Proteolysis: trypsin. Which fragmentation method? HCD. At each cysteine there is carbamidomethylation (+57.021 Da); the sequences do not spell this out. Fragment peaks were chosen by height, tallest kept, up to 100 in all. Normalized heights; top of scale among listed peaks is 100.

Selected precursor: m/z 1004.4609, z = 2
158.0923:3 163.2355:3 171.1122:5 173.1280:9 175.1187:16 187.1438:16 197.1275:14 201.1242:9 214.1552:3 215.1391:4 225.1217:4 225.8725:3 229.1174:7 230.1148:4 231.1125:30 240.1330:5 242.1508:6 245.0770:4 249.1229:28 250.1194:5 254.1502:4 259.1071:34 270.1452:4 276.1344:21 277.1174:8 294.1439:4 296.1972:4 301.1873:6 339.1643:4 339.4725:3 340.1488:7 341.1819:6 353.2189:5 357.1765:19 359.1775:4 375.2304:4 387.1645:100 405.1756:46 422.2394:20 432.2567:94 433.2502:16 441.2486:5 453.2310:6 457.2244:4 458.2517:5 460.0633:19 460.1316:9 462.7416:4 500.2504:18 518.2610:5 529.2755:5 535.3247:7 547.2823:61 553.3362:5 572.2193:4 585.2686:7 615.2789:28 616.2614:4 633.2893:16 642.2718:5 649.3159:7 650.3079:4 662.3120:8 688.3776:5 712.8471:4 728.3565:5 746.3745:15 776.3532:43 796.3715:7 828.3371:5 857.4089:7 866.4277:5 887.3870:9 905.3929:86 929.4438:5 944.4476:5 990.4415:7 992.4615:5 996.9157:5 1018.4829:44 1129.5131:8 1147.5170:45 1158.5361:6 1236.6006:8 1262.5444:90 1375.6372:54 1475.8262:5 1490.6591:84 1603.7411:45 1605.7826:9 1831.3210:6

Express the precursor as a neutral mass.
The value is 2006.907 Da, the product of (m/z − 1.00728) and 2.

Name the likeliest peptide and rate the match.
EFQLDLDEIENDN[Deamidated]GTVR (confidence 99%)

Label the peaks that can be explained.
y(1)-17 = 158.0923 | int(TV-28) = 173.1280 | y(1) = 175.1187 | int(TV) = 201.1242 | int(QL-28) = 214.1552 | int(LD) = 229.1174 | int(QL) = 242.1508 | int(DE) = 245.0770 | a(2) = 249.1229 | b(2)-18 = 259.1071 | int(FQ) = 276.1344 | b(2) = 277.1174 | int(QLD) = 357.1765 | y(3) = 375.2304 | b(3)-18 = 387.1645 | b(3) = 405.1756 | y(4) = 432.2567 | b(4)-18 = 500.2504 | b(4) = 518.2610 | y(5)-18 = 529.2755 | y(5) = 547.2823 | b(5)-18 = 615.2789 | b(5)-17 = 616.2614 | b(5) = 633.2893 | y(6) = 662.3120 | b(6)-18 = 728.3565 | b(6) = 746.3745 | y(7) = 776.3532 | y(15)-18^2 = 857.4089 | y(8)-18 = 887.3870 | y(8) = 905.3929 | b(8) = 990.4415 | y(9) = 1018.4829 | y(10)-18 = 1129.5131 | y(10) = 1147.5170 | y(11) = 1262.5444 | y(12) = 1375.6372 | y(13) = 1490.6591 | y(14) = 1603.7411

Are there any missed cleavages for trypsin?
Zero missed sites.

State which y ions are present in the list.
y1, y3, y4, y5, y6, y7, y8, y9, y10, y11, y12, y13 and y14.